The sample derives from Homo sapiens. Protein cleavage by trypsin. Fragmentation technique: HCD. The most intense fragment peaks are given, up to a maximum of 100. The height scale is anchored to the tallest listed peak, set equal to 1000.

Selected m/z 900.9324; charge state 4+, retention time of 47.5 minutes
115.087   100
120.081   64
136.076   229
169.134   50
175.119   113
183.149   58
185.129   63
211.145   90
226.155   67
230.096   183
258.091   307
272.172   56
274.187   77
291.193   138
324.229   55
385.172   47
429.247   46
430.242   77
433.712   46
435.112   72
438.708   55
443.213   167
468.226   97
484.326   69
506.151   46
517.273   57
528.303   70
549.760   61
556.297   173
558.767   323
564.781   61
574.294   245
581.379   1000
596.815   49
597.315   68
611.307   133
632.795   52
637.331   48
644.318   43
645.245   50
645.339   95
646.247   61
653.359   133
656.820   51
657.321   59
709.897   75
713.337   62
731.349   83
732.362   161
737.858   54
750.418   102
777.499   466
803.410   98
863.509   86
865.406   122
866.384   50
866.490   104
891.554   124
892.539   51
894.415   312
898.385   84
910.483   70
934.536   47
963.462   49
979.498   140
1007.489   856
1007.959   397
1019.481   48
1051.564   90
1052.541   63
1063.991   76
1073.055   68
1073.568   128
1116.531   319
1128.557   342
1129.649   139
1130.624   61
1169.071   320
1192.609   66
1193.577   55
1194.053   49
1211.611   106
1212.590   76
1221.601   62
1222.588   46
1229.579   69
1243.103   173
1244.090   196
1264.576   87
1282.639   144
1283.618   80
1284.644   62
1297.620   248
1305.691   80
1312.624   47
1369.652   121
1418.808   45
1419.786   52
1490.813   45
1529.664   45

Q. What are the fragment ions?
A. y1+ at 175.119; y2+ at 272.172; y4+ at 430.242; y5+ at 517.273; y6+ at 574.294; y7+ at 645.339; y8+ at 732.362; y9+ at 803.410; y11+ at 1019.481; y12+ at 1116.531; y12++ at 558.767; y15+ at 1369.652; y21++ at 1063.991; y23++ at 1169.071; y25++ at 1297.620; y25+++ at 865.406; b6+ at 644.318; b7+ at 731.349; b8+ at 894.415; b9+ at 1007.489; b11+ at 1264.576; b11++ at 632.795; b13++ at 737.858; b21++ at 1193.577; b22++ at 1243.103; y12-H2O++ at 549.760; b7-H2O+ at 713.337; b8-H2O++ at 438.708; a9+ at 979.498; internal PLL at 324.229; internal PSEA at 385.172; internal LPC[+57.0215]P at 468.226; internal PSYHC[+57.0215] at 645.245; imm(Y) at 136.076

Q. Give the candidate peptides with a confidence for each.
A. {"ARMGVESYLPC[+57.0215]PLLPSYHC[+57.0215]PGVPSEASAGSGTPR": 0.99}

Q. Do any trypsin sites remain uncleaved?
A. 1: after R2.

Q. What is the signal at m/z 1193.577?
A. That's b21++ at m/z 1193.577, in other words the first 21 residues (ARMGVESYLPCPLLPSYHCPG), charge 2+.

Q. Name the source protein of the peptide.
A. Prolyl hydroxylase EGLN2 (EGLN2, Q96KS0), residues 32 to 65.

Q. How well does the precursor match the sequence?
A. Taking 900.9313 as the calculated m/z, the error equals +1.3 ppm.